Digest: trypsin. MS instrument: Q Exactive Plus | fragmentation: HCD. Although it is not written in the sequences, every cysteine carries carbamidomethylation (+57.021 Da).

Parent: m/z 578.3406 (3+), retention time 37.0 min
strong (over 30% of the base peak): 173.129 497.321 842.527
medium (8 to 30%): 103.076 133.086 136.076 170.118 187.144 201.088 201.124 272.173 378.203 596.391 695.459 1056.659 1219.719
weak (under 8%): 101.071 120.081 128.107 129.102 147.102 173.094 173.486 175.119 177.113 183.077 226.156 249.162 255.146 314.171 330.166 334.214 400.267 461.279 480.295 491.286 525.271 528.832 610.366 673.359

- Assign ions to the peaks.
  {"175.12": "y1", "272.17": "y2", "400.27": "y3", "497.32": "y4", "249.16": "y4 2+", "596.39": "y5", "695.46": "y6", "842.53": "y7", "1056.66": "y8", "528.83": "y8 2+", "1219.72": "y9", "610.37": "y9 2+", "201.12": "b2", "330.17": "b3", "255.15": "y2-NH3", "480.30": "y4-NH3", "173.13": "a2", "173.09": "internal EA-CO", "183.08": "internal EA-H2O", "201.09": "internal EA", "226.16": "internal PK", "314.17": "internal EAL", "378.20": "internal YK[hydroxyisobutyryl]", "461.28": "internal K[hydroxyisobutyryl]FV", "491.29": "internal LYK[hydroxyisobutyryl]", "525.27": "internal YK[hydroxyisobutyryl]F", "120.08": "immonium F", "136.08": "immonium Y"}

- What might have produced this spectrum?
  TVEALYK[hydroxyisobutyryl]FVVPKPR (90%)

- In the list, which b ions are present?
  b2 and b3.

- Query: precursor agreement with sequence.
  Since the calculated m/z is 578.3381, the error works out to +4.4 ppm.

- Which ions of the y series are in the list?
  y1, y2, y3, y4, y5, y6, y7, y8 and y9.